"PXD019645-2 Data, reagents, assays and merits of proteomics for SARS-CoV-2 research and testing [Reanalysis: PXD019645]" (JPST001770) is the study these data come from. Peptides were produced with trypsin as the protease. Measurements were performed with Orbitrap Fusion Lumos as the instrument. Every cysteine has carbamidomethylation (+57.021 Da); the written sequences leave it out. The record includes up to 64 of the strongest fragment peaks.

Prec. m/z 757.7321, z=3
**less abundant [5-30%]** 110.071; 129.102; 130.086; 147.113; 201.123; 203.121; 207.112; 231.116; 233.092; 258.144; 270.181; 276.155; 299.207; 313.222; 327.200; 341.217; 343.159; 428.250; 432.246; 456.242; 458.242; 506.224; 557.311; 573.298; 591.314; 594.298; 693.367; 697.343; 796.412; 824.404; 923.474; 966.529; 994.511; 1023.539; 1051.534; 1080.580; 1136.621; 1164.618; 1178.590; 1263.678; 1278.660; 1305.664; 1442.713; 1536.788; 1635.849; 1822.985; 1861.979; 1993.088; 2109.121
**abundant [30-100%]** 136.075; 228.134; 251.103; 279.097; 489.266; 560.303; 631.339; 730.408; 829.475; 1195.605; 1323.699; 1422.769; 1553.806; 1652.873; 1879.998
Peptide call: YDLGGLVMVKDNHVVAAGGVEK (0.99)
Precursor mass error: +0.7 ppm; Backbone bonds with an ion: 19 of 21; Stretches of unproven order: Y1-D2, G19-V20
Annotated peaks:
136.075 → imm. Y
279.097 → b2
730.408 → y8
1553.806 → y15
1879.998 → y19
1323.699 → y13
1652.873 → y16
251.103 → a2
1422.769 → y14
631.339 → y7
560.303 → y6
1195.605 → y12
829.475 → y9
489.266 → y5
228.134 → int(LGG)
129.102 → y1-H2O
1993.088 → y20
1822.985 → y18
327.200 → int(GGLV)
966.529 → y10
276.155 → y2
258.144 → y2-H2O
1080.580 → y11
147.113 → y1
343.159 → int(DLGG)
1861.979 → y19-H2O
110.071 → imm. H
432.246 → y4
1536.788 → y15-NH3
1635.849 → y16-NH3
270.181 → int(GLV)
130.086 → y1-NH3
1442.713 → b13
341.217 → int(LGGL)
231.116 → int(VM)
506.224 → b5
203.121 → int(VM-CO)